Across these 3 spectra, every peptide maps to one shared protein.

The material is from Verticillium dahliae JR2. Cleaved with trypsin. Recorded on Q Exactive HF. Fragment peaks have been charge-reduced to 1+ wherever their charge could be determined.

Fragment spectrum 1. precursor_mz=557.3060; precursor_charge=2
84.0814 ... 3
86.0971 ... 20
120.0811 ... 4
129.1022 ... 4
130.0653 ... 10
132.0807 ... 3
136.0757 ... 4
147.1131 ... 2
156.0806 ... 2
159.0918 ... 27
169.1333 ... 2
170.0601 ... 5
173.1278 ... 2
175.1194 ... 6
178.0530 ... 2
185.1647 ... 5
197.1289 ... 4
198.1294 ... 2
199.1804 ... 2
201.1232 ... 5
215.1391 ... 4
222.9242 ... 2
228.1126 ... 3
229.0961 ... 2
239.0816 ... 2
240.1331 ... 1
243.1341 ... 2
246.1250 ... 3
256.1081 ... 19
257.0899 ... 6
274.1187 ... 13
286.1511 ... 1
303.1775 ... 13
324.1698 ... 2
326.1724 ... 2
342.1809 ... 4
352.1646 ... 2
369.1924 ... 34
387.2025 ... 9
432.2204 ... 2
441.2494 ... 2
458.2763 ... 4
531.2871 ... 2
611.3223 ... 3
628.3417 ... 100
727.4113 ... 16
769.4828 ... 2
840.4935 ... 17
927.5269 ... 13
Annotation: 86.10 immonium L/I, 159.09 immonium W, 169.13 internal VP-CO, 173.13 internal SL-CO, 175.12 y(1)+, 197.13 internal VP, 201.12 internal SL, 246.13 a(2)+, 256.11 b(2)-H2O+, 274.12 b(2)+, 286.15 y(2)-NH3+, 303.18 y(2)+, 326.17 internal PVE, 369.19 b(3)-H2O+, 387.20 b(3)+, 432.22 y(3)+, 531.29 y(4)+, 628.34 y(5)+, 727.41 y(6)+, 840.49 y(7)+, 927.53 y(8)+
Interpretation: WSLVPVEQR (secure)

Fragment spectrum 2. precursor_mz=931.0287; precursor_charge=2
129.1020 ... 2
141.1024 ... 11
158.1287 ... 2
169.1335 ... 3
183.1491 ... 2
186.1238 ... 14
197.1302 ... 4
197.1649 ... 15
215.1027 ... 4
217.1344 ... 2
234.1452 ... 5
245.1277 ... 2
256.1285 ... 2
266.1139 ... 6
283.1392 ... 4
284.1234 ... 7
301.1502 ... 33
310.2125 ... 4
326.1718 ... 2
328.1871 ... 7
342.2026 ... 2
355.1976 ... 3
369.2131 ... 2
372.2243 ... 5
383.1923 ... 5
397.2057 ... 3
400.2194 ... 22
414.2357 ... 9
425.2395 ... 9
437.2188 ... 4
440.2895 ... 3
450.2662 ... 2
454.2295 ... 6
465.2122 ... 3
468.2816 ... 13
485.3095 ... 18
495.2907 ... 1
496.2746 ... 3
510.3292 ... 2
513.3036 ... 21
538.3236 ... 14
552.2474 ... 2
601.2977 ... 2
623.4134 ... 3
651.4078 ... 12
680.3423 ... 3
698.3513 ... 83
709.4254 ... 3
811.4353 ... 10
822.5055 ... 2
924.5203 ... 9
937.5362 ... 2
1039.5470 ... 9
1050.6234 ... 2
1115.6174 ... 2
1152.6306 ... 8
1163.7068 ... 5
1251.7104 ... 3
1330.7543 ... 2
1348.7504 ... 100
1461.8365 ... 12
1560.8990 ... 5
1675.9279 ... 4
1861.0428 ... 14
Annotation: 129.10 y(1)-H2O+, 158.13 a(1)+, 169.13 internal PV-CO, 186.12 b(1)+, 197.13 internal PV, 215.10 internal DV, 217.13 internal PF-CO, 234.15 y(2)+, 245.13 internal PF, 283.14 b(2)-H2O+, 284.12 b(2)-NH3+, 301.15 b(2)+, 310.21 internal VIP, 328.19 internal DVI, 342.20 internal IDL, 372.22 a(3)+, 383.19 b(3)-NH3+, 397.21 y(3)+, 400.22 b(3)+, 425.24 internal DVIP, 454.23 y(4)+, 465.21 internal PFGY, 485.31 a(4)+, 495.29 b(4)-H2O+, 496.27 b(4)-NH3+, 513.30 b(4)+, 538.32 internal PVIDL, 552.25 internal PFGYS, 601.30 y(5)+, 651.41 internal PVIDLL, 680.34 y(6)-H2O+, 698.35 y(6)+, 709.43 b(6)+, 811.44 y(7)+, 822.51 b(7)+, 924.52 y(8)+, 937.54 b(8)+, 1039.55 y(9)+, 1050.62 b(9)+, 1152.63 y(10)+, 1163.71 b(10)+, 1251.71 y(11)+, 1348.75 y(12)+, 1461.84 y(13)+, 1560.90 y(14)+, 1675.93 y(15)+, 1861.04 precursor+
Interpretation: [Carbamidomethyl]-KDVIPVIDLLPFGYSK (probable)

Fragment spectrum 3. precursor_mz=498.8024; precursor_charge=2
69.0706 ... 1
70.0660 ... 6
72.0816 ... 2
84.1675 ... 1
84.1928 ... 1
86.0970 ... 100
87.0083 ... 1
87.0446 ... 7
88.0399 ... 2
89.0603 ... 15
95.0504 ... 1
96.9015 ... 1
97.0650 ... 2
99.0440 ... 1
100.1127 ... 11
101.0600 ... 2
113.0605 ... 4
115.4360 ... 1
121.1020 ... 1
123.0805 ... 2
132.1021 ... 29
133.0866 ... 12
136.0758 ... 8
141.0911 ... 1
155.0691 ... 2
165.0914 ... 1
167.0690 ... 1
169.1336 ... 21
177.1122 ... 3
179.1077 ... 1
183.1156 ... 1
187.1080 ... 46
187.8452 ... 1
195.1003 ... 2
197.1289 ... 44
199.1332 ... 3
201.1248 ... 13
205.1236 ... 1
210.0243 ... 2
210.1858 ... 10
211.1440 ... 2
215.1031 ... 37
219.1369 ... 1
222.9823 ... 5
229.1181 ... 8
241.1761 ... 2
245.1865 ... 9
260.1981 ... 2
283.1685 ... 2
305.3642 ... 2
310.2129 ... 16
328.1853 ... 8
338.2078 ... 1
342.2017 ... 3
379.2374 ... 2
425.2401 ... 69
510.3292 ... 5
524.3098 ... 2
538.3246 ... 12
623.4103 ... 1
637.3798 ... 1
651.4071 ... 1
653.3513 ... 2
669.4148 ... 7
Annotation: 70.07 immonium P, 72.08 immonium V, 86.10 immonium L/I, 88.04 a(1)+, 132.10 y(1)+, 169.13 internal PV-CO, 187.11 a(2)+, 197.13 internal PV, 201.12 internal ID-CO, 211.14 internal IP, 215.10 b(2)+, 229.12 internal ID, 245.19 y(2)+, 310.21 internal VIP, 328.19 b(3)+, 342.20 y(3)-H2O+, 425.24 b(4)+, 524.31 b(5)+, 538.32 internal PVIDL, 651.41 y(6)-H2O+, 669.41 y(6)+
Interpretation: DVIPVIDLL (secure)

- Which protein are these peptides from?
  Large ribosomal subunit protein uL15 (BJF96_g8253, A0A2J8FAG5).

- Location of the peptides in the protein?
  WSLVPVEQR (79-87), KDVIPVIDLLPFGYSK (96-111), DVIPVIDLL (97-105).

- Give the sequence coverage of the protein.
  Residue count: 25 covered of 149 total (17%).